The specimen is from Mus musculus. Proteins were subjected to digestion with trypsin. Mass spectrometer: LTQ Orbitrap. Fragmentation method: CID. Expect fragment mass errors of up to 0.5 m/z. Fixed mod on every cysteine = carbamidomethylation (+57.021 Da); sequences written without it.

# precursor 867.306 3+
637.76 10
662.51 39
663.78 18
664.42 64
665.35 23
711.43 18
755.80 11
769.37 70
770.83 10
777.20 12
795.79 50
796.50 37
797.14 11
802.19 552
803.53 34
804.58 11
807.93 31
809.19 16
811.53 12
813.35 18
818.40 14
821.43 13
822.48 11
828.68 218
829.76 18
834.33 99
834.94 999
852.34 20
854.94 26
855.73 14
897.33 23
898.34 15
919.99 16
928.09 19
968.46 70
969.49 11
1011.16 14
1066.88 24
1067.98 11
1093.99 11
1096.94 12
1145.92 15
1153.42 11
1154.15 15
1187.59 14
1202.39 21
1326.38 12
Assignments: 828.68 = y8, 852.34 = y15^2+, 897.33 = b8, 662.51 = y13-H3PO4^2+, 803.53 = y15-H3PO4^2+, 834.94 = precursor-H3PO4^3+, 829.76 = y8 M+1, 898.34 = b8 M+1
Shortlist: {"[Acetyl]-MHGHGGYDS[Phospho]DFSDDEQGGGSS[Phospho]KK": "30%", "[Acetyl]-MHGHGGYDS[Phospho]DFSDDEQGGGS[Phospho]SKK": "30%", "[Acetyl]-MHGHGGYDS[Phospho]DFS[Phospho]DDEQGGGSSKK": "25%"}
Same sequence; the site is what is uncertain.
Taxon: Mus musculus